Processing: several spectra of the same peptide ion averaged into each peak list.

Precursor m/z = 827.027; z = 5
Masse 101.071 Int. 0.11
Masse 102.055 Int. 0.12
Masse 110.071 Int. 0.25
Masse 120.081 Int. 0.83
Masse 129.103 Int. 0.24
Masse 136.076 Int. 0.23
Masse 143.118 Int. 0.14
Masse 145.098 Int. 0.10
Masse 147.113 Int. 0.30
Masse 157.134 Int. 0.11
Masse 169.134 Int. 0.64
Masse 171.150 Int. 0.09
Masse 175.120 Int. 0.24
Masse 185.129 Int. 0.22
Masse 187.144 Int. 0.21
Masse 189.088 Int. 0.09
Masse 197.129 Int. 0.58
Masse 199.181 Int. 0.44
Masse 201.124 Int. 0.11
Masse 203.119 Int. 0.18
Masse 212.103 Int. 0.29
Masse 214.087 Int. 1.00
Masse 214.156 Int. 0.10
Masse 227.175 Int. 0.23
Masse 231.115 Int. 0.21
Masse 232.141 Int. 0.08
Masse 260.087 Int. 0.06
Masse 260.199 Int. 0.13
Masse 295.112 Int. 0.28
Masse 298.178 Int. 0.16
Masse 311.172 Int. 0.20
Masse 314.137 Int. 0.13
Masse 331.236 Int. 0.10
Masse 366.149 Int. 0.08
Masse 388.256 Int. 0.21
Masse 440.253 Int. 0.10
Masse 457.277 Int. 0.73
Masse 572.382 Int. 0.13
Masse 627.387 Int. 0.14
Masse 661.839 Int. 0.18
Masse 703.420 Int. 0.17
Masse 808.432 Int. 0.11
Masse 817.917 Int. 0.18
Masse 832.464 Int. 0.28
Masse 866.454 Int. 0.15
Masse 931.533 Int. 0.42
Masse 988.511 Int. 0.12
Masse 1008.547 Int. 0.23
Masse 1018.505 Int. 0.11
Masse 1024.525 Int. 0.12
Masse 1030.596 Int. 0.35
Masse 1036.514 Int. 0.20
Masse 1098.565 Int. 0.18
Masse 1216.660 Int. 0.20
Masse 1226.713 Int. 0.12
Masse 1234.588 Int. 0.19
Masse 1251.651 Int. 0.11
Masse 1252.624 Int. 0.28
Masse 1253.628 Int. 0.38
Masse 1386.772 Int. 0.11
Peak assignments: 101.07 -> imm. Q, 110.07 -> imm. H, 120.08 -> imm. F, 129.10 -> y_1-H2O, 136.08 -> imm. Y, 147.11 -> y_1, 231.12 -> b_2-CH4SO, 260.09 -> int. SGD, 295.11 -> b_2, 298.18 -> int. PVT, 311.17 -> int. PNV, 366.15 -> b_3, 440.25 -> y_4-NH3, 457.28 -> y_4, 627.39 -> y_6, 808.43 -> y_16++, 988.51 -> y_20++, 1008.55 -> y_9, 1216.66 -> y_11, 1386.77 -> y_13
ID: FM(ox)AQMLTHIAGDKPVTILTATSGDTGAAVAHAFYGLPNVK
P(correct): 0.85
Also possible: another sequence or form (0.15)
Molecular formula: C185H292N48O55S2 | Monoisotopic mass: 4130.0969 Da | Protein match: Threonine synthase (thrC, P00934) | Residues: 113-152 | Organism: Escherichia coli | Order not shown by the fragments: F1-M2, Q4-A20, T21-D24, T25-A27, A28-V29, A30-H31, A32-Y34, G35-L36, P37-V39

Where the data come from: This sample is of Escherichia coli origin. The method of fragmentation was HCD.